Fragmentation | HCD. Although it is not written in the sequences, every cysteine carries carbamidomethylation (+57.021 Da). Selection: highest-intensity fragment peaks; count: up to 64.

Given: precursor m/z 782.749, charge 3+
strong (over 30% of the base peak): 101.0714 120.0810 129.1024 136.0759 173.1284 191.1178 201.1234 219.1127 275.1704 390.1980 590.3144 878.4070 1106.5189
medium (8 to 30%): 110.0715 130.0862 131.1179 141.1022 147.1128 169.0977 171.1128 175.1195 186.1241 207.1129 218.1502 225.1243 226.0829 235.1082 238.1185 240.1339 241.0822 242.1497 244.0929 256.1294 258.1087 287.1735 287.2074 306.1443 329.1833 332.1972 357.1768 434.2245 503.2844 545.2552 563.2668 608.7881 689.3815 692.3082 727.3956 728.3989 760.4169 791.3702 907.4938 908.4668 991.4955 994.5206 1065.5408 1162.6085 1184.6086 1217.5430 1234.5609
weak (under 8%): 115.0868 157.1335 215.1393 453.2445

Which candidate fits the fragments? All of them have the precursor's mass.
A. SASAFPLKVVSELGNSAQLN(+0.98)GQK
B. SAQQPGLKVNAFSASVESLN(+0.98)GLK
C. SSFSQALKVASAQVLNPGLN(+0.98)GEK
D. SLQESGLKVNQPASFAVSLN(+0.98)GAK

Candidate D: SLQESGLKVNQPASFAVSLN(+0.98)GAK. Matches (b and y ions) = 3 for A, 1 for B, 1 for C and 14 for D.

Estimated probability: 99%
Assigned peaks:
129.1024,y1-H2O
173.1284,a2
120.0810,Imm-F
390.1980,y4
101.0714,Imm-Q
219.1127,int. FA
201.1234,b2
590.3144,y6
275.1704,y3
191.1178,int. FA-CO
689.3815,y7
147.1128,y1
242.1497,int. LQ
357.1768,int. LN(+0.98)GA
760.4169,y8
994.5206,y10
1162.6085,y12
503.2844,y5
130.0862,y1-NH3
244.0929,int. N(+0.98)GA
169.0977,int. PA
258.1087,int. QE
256.1294,int. PAS
907.4938,y9
329.1833,b3
141.1022,int. PA-CO
218.1502,y2
207.1129,int. SF-CO
545.2552,b5
171.1128,int. GL
238.1185,int. PAS-H2O
235.1082,int. SF
306.1443,int. ASF